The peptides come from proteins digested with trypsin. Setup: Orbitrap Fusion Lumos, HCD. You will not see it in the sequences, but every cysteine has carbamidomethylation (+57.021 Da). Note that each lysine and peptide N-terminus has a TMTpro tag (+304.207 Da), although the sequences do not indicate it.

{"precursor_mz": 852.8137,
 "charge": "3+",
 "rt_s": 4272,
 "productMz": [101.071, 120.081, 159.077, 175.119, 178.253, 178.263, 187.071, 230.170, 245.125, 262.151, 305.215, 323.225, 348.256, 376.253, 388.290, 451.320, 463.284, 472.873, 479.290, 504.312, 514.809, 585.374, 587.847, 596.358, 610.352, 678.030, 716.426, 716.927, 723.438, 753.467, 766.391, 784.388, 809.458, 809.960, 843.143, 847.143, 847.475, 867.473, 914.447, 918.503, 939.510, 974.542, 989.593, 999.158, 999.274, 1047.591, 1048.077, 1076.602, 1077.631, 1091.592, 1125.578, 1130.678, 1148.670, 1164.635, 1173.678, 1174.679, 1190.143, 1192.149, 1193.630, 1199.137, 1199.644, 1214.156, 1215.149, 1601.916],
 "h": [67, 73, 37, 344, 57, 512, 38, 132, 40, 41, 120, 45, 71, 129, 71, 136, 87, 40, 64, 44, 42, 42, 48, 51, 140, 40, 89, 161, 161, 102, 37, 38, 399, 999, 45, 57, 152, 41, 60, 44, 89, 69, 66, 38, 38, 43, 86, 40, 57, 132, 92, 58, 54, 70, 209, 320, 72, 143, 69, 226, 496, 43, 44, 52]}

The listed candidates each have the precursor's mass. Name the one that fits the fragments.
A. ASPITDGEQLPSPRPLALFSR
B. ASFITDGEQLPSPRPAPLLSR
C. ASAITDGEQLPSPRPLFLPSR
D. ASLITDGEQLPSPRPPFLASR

ASFITDGEQLPSPRPAPLLSR (B).

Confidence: near certain
Annotated peaks: y1 at 175.119 | y2 at 262.151 | y5 at 585.374 | y7 at 753.467 | y13²⁺ at 716.426 | y15²⁺ at 809.458 | b1 at 376.253 | b2 at 463.284 | b3 at 610.352 | b4 at 723.438 | b6 at 939.510 | b8 at 1125.578 | b18²⁺ at 1091.592 | y2-NH3 at 245.125 | y9-NH3 at 989.593 | y11-NH3 at 1173.678 | a1 at 348.256 | imm Q at 101.071 | imm F at 120.081 | tag ion at 305.215